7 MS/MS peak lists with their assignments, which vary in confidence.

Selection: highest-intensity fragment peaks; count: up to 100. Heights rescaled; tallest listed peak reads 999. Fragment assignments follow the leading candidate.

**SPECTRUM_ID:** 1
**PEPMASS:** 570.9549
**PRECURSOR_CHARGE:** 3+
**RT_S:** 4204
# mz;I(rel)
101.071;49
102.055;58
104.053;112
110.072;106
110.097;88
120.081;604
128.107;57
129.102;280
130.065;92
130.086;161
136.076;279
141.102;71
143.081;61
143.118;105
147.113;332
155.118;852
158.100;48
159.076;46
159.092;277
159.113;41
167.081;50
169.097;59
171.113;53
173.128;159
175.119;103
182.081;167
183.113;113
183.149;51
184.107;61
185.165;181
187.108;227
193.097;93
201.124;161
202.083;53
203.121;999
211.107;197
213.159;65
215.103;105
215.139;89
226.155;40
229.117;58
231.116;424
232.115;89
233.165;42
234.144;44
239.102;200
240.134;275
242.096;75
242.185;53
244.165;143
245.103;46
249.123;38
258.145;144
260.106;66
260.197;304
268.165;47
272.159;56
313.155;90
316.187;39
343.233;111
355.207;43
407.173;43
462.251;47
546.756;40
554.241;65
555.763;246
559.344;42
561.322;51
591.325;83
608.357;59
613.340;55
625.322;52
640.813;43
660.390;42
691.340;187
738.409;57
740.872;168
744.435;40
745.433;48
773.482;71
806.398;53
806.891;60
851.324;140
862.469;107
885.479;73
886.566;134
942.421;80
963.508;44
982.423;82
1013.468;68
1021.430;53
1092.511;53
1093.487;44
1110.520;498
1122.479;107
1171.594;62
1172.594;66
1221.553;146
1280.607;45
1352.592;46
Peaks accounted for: immonium Q = 101.071, immonium M = 104.053, y1-H2O = 129.102, y1-NH3 = 130.086, y1 = 147.113, immonium W = 159.092, a2 = 203.121, b2 = 231.116, int. VTG-H2O = 240.134, y2-H2O = 242.185, int. VTG = 258.145, y2 = 260.197, int. GLP = 268.165, int. TGL = 272.159, y10-H2O^2+ = 546.756, y10^2+ = 555.763, y12^2+ = 640.813, y13^2+ = 691.340, y14^2+ = 740.872, y15^2+ = 806.398, y8 = 942.421, y9 = 1013.468, y10-H2O = 1092.511, y10-NH3 = 1093.487, y10 = 1110.520
Assignment: VMVTGLPASGSWQDLK with a sodium ion in place of a proton (+21.982 Da) (unlocalised), fairly confident

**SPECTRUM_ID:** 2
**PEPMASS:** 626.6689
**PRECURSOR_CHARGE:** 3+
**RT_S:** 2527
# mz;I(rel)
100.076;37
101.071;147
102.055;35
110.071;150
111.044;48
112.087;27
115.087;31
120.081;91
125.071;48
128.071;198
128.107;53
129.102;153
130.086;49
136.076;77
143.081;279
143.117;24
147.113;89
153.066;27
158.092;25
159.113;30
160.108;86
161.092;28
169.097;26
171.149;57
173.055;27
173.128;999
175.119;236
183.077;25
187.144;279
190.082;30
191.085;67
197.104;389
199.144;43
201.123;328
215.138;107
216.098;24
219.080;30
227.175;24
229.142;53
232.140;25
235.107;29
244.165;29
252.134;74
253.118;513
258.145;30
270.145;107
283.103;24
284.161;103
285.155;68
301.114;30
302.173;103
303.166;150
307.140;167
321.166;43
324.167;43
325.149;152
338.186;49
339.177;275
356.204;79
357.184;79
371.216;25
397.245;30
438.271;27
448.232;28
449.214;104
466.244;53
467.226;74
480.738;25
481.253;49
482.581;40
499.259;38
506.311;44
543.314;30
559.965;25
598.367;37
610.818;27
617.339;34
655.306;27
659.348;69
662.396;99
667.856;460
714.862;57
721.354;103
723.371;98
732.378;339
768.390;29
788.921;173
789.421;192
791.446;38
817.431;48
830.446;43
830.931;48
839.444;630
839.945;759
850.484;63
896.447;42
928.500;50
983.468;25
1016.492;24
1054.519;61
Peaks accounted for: immonium E = 102.055, immonium H = 110.071, immonium R-NH3 = 112.087, immonium F = 120.081, y1-NH3 = 158.092, a2 = 173.128, y1 = 175.119, b2 = 201.123, b3-H2O = 284.161, b3 = 302.173, b4-H2O = 397.245, y4 = 506.311, y14^3+ = 559.965, y10-NH3^2+ = 610.818, y11-NH3^2+ = 659.348, y6 = 662.396, y11^2+ = 667.856, y12-H2O^2+ = 723.371, y12^2+ = 732.378, y13^2+ = 788.921, y13^2+ isotope = 789.421, y7 = 791.446, y14-H2O^2+ = 830.446, y14-NH3^2+ = 830.931, y14^2+ = 839.444, y14^2+ isotope = 839.945, y8 = 928.500
Assignment: TVTIEPH[+15.9949]RHEGVFIAR, tentative; else TVTIEP[+15.9949]HRHEGVFIAR, doubtful
The doubt is over which residue is modified.

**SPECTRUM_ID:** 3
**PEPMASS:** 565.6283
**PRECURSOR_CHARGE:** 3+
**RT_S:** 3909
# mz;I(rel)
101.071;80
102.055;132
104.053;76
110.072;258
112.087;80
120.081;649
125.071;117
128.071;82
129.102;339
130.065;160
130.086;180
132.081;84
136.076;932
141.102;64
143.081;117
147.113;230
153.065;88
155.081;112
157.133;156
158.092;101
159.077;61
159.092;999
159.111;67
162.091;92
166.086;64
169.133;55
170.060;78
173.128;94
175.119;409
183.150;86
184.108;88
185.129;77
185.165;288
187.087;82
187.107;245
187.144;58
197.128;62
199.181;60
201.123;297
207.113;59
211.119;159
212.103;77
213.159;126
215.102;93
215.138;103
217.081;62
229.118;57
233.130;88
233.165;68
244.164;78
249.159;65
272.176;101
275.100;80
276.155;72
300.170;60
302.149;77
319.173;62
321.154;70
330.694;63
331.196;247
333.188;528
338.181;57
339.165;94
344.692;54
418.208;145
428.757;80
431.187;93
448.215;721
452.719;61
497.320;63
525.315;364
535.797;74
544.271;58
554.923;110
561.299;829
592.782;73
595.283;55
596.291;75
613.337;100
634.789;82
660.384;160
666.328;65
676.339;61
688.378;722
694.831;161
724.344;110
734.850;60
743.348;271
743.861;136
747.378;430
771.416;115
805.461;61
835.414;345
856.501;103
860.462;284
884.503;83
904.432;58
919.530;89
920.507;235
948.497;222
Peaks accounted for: immonium M = 104.053, immonium R-NH3 = 112.087, immonium Y = 136.076, y1-NH3 = 158.092, int. SA = 159.077, immonium W = 159.092, int. LS-CO = 173.128, y1 = 175.119, int. LS = 201.123, int. LN[+0.9840] = 229.118, int. LW-CO = 272.176, int. LW = 300.170, y3 = 333.188, b6^2+ = 344.692, b7^2+ = 418.208, y4-NH3 = 431.187, y4 = 448.215, a5 = 497.320, b5 = 525.315, y5-NH3 = 544.271, y5 = 561.299, a6 = 660.384, b6 = 688.378, y6 = 747.378, b7-CH4SO = 771.416, b7 = 835.414, y7 = 860.462, b8-CH4SO = 884.503, a8 = 920.507, b8 = 948.497
Assignment: RPLSAYM[+15.9949]LWLN[+0.9840]SAR, confident

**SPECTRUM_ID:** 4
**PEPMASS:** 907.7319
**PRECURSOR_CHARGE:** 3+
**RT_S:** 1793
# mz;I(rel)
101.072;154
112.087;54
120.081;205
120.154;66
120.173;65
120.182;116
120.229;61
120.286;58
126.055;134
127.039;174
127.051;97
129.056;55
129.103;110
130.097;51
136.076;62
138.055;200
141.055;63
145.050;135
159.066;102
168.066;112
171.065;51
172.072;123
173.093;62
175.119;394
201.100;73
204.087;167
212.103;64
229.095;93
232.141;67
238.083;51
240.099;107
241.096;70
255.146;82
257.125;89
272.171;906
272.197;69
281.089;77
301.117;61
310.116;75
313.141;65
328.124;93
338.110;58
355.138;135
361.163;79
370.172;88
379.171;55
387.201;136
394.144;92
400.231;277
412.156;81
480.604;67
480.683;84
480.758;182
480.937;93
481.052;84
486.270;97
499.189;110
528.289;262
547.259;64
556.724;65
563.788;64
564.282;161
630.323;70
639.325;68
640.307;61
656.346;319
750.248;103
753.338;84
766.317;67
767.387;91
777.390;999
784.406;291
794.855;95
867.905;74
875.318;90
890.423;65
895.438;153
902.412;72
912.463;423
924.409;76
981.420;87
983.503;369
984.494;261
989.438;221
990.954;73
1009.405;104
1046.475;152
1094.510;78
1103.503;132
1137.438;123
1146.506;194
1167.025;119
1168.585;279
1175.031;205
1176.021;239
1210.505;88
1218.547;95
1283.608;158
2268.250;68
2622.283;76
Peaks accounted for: immonium Q = 101.072, immonium R-NH3 = 112.087, b3 = 172.072, int. TA = 173.093, y1 = 175.119, a4 = 201.100, b4 = 229.095, y2-NH3 = 255.146, int. QQ = 257.125, y2 = 272.171, int. DGQ = 301.117, b6-H2O = 355.138, y3 = 400.231, b7-H2O = 412.156, b8-H2O = 499.189, y4 = 528.289, y5-NH3 = 639.325, y5 = 656.346, y13^2+ = 753.338, y6-NH3 = 767.387, y6 = 784.406, y14-H2O^2+ = 794.855, y7-NH3 = 895.438, y7 = 912.463, y8 = 983.503, y17^2+ = 989.438, y20^2+ = 1146.506, y10 = 1168.585, y21^2+ = 1175.031, y22^2+ = 1218.547, y11 = 1283.608
Assignment: GGGGGSGSNLNEQTAEDGQAQQQQQPR with a sodium ion in place of a proton (+21.982 Da) (unlocalised), fairly confident

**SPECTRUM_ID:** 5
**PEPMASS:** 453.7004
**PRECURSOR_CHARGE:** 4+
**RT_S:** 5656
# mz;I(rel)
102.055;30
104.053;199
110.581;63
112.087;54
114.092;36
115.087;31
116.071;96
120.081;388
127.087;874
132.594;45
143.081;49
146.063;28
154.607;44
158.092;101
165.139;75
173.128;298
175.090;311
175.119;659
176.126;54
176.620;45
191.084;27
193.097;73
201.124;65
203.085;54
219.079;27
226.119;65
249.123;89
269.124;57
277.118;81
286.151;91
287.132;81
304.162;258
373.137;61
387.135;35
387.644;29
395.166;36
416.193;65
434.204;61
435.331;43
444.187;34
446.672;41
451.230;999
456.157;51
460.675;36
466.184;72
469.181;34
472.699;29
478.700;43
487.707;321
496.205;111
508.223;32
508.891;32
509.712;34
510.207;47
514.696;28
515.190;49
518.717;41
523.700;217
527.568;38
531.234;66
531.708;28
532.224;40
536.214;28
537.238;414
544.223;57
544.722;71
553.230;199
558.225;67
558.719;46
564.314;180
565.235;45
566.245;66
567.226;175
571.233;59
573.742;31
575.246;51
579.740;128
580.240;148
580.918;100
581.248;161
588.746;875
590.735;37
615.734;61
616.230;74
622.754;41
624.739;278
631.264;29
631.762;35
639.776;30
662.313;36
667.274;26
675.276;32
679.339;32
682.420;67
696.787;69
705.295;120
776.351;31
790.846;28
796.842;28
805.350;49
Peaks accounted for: immonium E = 102.055, immonium M = 104.053, immonium R-NH3 = 112.087, immonium F = 120.081, y1-NH3 = 158.092, a2 = 175.090, y1 = 175.119, b2 = 203.085, y3^2+ = 226.119, y2-H2O = 286.151, y2-NH3 = 287.132, y2 = 304.162, y3-NH3 = 434.204, y3 = 451.230, y4 = 564.314, y9-H2O^2+ = 573.742, y10^2+ = 639.776, y11-NH3^2+ = 696.787, y11^2+ = 705.295, y13-NH3^2+ = 796.842, y13^2+ = 805.350
Assignment: AMSIMNSFVNDIFER plus a calcium ion in place of two protons (+37.947 Da), site not determined, fairly confident

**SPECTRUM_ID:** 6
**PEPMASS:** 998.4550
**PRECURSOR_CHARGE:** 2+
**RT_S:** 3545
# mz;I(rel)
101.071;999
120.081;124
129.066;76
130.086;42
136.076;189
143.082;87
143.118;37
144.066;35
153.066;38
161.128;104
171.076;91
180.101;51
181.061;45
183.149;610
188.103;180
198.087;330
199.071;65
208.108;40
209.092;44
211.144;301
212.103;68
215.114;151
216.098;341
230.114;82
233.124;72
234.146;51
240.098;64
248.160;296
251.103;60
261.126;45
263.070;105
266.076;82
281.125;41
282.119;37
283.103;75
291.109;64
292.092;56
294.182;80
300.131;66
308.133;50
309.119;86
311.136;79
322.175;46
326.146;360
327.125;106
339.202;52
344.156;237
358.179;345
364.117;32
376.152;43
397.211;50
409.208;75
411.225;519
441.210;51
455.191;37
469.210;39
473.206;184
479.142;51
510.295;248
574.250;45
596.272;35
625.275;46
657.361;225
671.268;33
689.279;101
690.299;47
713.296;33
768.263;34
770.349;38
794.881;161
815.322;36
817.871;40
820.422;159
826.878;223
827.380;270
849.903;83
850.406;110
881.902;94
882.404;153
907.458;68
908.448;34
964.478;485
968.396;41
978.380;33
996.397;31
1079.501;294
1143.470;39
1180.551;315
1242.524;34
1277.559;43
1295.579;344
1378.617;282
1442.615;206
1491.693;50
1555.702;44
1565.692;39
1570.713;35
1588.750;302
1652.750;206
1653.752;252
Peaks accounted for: immonium Q = 101.071, immonium F = 120.081, y1-NH3 = 130.086, immonium Y = 136.076, a2 = 188.103, b2-H2O = 198.087, b2-NH3 = 199.071, b2 = 216.098, y2 = 234.146, b3-H2O = 326.146, b3-NH3 = 327.125, int. QPI = 339.202, b3 = 344.156, y3 = 397.211, b4 = 441.210, int. GSYF = 455.191, y12-NH3^2+ = 713.296, y14-H2O^2+ = 817.871, y14^2+ = 826.878, y14^2+ isotope = 827.380, y15-H2O^2+ = 881.902, y15-NH3^2+ = 882.404, y12 = 1442.615, y13 = 1555.702, y14 = 1652.750, y14 isotope = 1653.752
Assignment: NTQPIM[+31.9898]NTNGSYFVYSK, doubtful

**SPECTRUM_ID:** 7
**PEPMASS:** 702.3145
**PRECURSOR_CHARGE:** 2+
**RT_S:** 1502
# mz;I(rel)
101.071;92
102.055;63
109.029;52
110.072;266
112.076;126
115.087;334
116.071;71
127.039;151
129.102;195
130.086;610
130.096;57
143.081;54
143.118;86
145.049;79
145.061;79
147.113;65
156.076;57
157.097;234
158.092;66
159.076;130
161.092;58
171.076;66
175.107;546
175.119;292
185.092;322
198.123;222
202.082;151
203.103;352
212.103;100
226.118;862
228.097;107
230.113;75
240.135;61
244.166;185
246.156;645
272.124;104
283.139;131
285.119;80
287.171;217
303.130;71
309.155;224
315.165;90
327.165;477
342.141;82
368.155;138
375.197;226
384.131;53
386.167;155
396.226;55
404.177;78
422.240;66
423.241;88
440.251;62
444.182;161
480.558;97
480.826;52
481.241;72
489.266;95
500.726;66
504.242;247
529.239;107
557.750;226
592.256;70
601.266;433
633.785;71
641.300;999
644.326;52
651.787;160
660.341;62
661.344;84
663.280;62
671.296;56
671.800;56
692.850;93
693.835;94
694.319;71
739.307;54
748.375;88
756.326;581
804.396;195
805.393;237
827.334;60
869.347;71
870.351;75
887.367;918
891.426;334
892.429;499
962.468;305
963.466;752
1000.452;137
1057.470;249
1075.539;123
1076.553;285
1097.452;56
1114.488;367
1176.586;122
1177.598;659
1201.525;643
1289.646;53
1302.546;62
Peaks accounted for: immonium E = 102.055, immonium H = 110.072, int. SG = 145.061, y1-NH3 = 158.092, a2 = 175.107, y1 = 175.119, b2-H2O = 185.092, int. SGG = 202.082, b2 = 203.103, y2 = 246.156, b3-H2O = 272.124, int. TSGG = 303.130, int. SGGI = 315.165, y3 = 375.197, int. MDH = 384.131, b5-H2O = 386.167, b5 = 404.177, y8^2+ = 500.726, y4 = 504.242, y9^2+ = 529.239, y10^2+ = 557.750, y11-H2O^2+ = 592.256, y11^2+ = 601.266, y5 = 641.300, y12^2+ = 651.787, y6-NH3 = 739.307, y6 = 756.326, y7 = 887.367, y8 = 1000.452, y9 = 1057.470, y10 = 1114.488, y11 = 1201.525
Assignment: TTSGGIMDHEEAR, confident

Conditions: This one is from Drosophila melanogaster. The proteins were cleaved with trypsin. For these measurements the instrument was Q Exactive and fragmentation was done by HCD.